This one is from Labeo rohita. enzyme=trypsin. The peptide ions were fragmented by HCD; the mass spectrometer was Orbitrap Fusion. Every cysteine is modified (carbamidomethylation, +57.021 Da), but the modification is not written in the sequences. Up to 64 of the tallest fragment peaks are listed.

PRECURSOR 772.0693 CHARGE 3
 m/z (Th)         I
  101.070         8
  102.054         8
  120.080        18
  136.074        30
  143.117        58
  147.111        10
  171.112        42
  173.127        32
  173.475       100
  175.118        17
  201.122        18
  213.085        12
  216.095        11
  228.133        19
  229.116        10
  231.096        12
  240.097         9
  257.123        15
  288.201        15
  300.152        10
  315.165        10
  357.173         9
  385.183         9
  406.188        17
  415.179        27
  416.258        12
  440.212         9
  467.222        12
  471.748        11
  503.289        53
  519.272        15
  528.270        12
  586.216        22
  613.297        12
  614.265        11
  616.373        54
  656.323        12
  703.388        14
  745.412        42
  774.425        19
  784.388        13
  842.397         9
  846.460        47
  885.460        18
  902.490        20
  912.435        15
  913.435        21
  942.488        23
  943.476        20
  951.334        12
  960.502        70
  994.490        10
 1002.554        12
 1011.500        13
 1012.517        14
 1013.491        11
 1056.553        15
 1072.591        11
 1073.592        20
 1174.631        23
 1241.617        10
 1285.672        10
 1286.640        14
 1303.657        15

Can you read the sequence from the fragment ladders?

The precursor at m/z 772.0693, charge 3+, has a neutral mass of 2313.186 Da.

Reading from the C-terminal end, the y series starts at water plus a proton (19.018):
y1 175.118: +156.100 = R
y2 288.201: +113.083 = L/I
y3 416.258: +128.057 = Q
y4 503.289: +87.031 = S
y5 616.373: +113.084 = L/I
y6 745.412: +129.039 = E
y7 846.460: +101.048 = T
y8 960.502: +114.042 = N
y9 1073.592: +113.090 = L/I
y10 1174.631: +101.039 = T
Last y ion to MH+: 1139.56 = a stretch of undetermined residues

The b ladder begins at 1.007 (a proton) and is read from the N-terminus:
b2 171.112: +170.105 = a mass that would fit A + V, or G + L/I
b3 300.152: +129.040 = E
b4 415.179: +115.027 = D
b6 656.323: +241.144 = a mass that would fit L/I + Q
b8 912.435: +256.112 = a mass that would fit Q + Q
b9 1011.500: +99.065 = V

The complement of y 1174.631 lies 129.07 from b 1011.500: E

The steps fix <170.105>ED<241.144><256.112>VETLNTELSQLR, where a mass stands for residues that they leave open. Read L as L or I.

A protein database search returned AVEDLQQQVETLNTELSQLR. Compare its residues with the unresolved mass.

170.105 Da is AV, whose residues add up to 170.106.
241.144 Da is LQ, whose residues add up to 241.143.
256.112 Da is QQ, whose residues add up to 256.117.
Calculated mass 2313.181 Da; observed 2313.186 Da.

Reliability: secure
Annotated peaks: y8 (960.502) | a2 (143.117) | y5 (616.373) | y4 (503.289) | y7 (846.460) | y6 (745.412) | b2 (171.112) | internal LS-28 (173.127) | b4 (415.179) | y8-18 (942.488) | y10 (1174.631) | y8-17 (943.476) | y9 (1073.592) | internal QV (228.133) | internal LS (201.122) | y1 (175.118) | y2 (288.201) | internal QQ (257.123) | y9-17 (1056.553) | b8 (912.435) | y11-17 (1286.640) | b9 (1011.500) | internal ET-18 (213.085) | y3 (416.258) | b6 (656.323) | internal ET (231.096) | internal NT (216.095) | y8-18^2 (471.748) | b3 (300.152) | internal VE (229.116) | y11-18 (1285.672) | internal QQQ (385.183) | internal DLQ (357.173) | immonium Q (101.070) | immonium E (102.054)